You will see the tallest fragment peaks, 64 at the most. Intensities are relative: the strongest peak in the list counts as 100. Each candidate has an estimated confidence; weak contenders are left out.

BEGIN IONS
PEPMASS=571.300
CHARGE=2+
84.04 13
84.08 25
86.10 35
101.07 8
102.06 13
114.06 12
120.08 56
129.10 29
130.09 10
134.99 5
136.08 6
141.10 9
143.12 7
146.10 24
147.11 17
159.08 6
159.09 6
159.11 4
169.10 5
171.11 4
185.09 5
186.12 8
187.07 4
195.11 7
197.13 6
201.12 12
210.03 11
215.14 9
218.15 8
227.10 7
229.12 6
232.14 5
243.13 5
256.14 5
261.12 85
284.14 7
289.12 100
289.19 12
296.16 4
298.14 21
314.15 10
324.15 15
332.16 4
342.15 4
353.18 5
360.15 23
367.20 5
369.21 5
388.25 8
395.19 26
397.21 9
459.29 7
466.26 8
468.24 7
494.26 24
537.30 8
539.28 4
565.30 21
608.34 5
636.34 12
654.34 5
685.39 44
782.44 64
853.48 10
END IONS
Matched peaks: 84.04 = imm E-H2O, 84.08 = imm K-NH3, 102.06 = imm E, 120.08 = imm F, 129.10 = y1-H2O, 130.09 = y1-NH3, 141.10 = internal-AP-CO, 143.12 = internal-AV-CO, 146.10 = a1, 147.11 = y1, 159.08 = internal-DA-CO, 169.10 = internal-AP, 171.11 = internal-AV, 187.07 = internal-DA, 195.11 = internal-PP, 201.12 = y2-NH3, 218.15 = y2, 227.10 = internal-PE, 261.12 = a2, 289.12 = b2, 289.19 = y3, 298.14 = internal-PEA, 324.15 = internal-PPE, 332.16 = a3, 342.15 = b3-H2O, 360.15 = b3, 388.25 = y4, 395.19 = internal-APPE, 397.21 = internal-PEAV, 459.29 = y5, 468.24 = internal-PEAVA, 494.26 = internal-PPEAV, 539.28 = internal-PEAVAA, 565.30 = internal-PPEAVA, 685.39 = y7, 782.44 = y8, 853.48 = y9
Sequence: [Delta:H(2)C(2)]-FDAPPEAVAAK
Assignment confidence: 85%
Matched intensity: 78%
Backbone bonds with an ion: 8 of 10
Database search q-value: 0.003
Protein: Secretoglobin family 1D member 2 (SCGB1D2, O95969)
Position in protein: 49-59
Species: Homo sapiens
Measured neutral mass: 1140.585 Da
Order not shown by the fragments: F1-D2, P5-E6

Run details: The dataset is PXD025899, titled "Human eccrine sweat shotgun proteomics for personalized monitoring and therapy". Sample species: Homo sapiens. Digestion protease: trypsin. Mass spectrometer: Q Exactive Plus. Note that fragments of known charge are reported as if singly charged.